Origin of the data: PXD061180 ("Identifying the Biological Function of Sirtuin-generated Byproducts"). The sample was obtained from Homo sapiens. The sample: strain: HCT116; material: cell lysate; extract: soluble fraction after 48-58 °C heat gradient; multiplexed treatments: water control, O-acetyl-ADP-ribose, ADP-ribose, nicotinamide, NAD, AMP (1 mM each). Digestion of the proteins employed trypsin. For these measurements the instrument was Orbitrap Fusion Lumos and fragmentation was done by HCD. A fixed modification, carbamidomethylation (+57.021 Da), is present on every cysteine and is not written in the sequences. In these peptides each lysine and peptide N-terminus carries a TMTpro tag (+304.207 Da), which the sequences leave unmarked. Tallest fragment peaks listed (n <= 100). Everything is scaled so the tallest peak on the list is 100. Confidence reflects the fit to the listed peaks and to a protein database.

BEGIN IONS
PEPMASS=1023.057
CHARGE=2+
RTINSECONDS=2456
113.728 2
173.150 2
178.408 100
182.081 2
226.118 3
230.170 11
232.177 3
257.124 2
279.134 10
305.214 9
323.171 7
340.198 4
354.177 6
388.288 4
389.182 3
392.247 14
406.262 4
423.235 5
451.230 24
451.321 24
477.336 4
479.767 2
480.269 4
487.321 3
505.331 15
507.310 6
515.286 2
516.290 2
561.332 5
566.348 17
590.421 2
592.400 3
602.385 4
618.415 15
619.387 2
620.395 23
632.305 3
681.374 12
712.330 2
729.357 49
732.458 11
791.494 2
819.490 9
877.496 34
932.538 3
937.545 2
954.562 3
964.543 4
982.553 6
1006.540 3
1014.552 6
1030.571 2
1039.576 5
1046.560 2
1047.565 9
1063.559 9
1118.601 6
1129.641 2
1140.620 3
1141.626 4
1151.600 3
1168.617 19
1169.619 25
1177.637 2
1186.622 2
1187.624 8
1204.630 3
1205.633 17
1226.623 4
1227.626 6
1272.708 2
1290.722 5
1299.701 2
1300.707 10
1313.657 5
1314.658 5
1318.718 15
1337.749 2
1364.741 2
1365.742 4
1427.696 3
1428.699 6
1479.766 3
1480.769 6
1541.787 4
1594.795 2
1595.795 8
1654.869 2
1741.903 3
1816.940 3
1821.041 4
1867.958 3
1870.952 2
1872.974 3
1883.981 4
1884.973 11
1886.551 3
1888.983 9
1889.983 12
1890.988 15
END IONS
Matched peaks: y1 +K (451.321), y2 +D (566.348), y3 +D (681.374), y5 +PV (877.496), y6 +E (1006.540), y7 +G (1063.559), y8 +Y (1226.623), y9 +S (1313.657), y10 +N (1427.696), b1 +S (392.247), b2 +L (505.331), b3 +L (618.415), b4 +N (732.458), b5 +S (819.490), b6 +Y (982.553), b7 +G (1039.576), b8 +E (1168.617), b10 +PV (1364.741), b11 +D (1479.766), b12 +D (1594.795), b2-H2O (487.321), b6-H2O (964.543), b8-NH3 (1151.600), a2 (477.336), a3 (590.421), a5 (791.494), a6 (954.562), a8 (1140.620), precursor-NH3++ (1014.552), whole tag (305.214), b8 13C (1169.619), y9 13C (1314.658)
Best match: SLLNSYGEPVDDK - very high, 99%
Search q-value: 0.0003
Specificity: one end was not made by the enzyme
Residues whose order the peaks leave open: P9-V10